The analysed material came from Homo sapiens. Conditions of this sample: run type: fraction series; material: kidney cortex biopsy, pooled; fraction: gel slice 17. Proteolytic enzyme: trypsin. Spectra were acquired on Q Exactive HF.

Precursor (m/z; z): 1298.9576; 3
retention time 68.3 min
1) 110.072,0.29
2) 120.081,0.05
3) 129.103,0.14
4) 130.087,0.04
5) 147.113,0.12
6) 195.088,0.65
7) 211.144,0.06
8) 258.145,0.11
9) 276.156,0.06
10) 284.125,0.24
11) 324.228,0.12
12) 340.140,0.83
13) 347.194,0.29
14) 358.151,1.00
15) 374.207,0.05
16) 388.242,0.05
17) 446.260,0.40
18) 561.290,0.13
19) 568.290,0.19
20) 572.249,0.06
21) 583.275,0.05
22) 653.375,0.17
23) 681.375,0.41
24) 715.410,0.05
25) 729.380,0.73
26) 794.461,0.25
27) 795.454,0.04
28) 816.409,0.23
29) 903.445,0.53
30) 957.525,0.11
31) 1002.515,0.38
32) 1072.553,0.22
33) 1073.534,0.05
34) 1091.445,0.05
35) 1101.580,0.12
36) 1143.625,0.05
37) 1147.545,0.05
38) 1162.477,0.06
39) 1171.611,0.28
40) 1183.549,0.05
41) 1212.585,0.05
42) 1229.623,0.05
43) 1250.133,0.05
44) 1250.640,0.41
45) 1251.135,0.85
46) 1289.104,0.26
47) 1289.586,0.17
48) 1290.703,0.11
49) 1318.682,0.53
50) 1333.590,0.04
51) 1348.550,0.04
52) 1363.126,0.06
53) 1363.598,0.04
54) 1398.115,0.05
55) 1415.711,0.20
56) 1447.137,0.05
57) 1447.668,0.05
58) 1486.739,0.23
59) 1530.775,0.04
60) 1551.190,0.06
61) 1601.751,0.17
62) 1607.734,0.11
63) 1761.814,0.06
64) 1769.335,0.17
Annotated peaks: y1 (147.113), y2 (276.156), y3 (347.194), y4 (446.260), y5 (561.290), y7 (729.380), y8 (816.409), y9 (903.445), y10 (1002.515), y11 (1101.580), y12 (1229.623), y15 (1486.739), y16 (1601.751), y24^2 (1289.104), y28^2 (1551.190), y29^2 (1607.734), y32^2 (1769.335), b2 (195.088), b3 (358.151), b5 (568.290), b6 (681.375), b7 (794.461), b8 (957.525), b9 (1072.553), b10 (1171.611), b11 (1318.682), b12 (1415.711), b13 (1530.775), b15 (1761.814), b19^2 (1147.545), b23^2 (1333.590), y1-H2O (129.103), y1-NH3 (130.087), y2-H2O (258.145), b3-H2O (340.140), a6 (653.375), a10 (1143.625), int PL (211.144), int PDA (284.125), int PLI (324.228), int YPL (374.207), int PDAC[Carbamidomethyl]K (572.249), int PADVAE (583.275), immonium H (110.072), immonium F (120.081)
Sequences that fit:
  HGYPLIIYDVFPDAC[Carbamidomethyl]KEFQDAGEQVVSSPADVAEK - 99%
Modified residues: carbamidomethylation on C15
Theoretical neutral mass: 3893.8458 Da
Cleavages seen: 25 of 34
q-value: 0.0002
Protein match: 3-hydroxyisobutyrate dehydrogenase, mitochondrial (HIBADH, P31937)
Species: Homo sapiens
Neutral mass: 3893.851 Da
Order not shown by the fragments: H1-G2, P4-L5, A14-C15, K16-Q19, A21-E23, P29-A30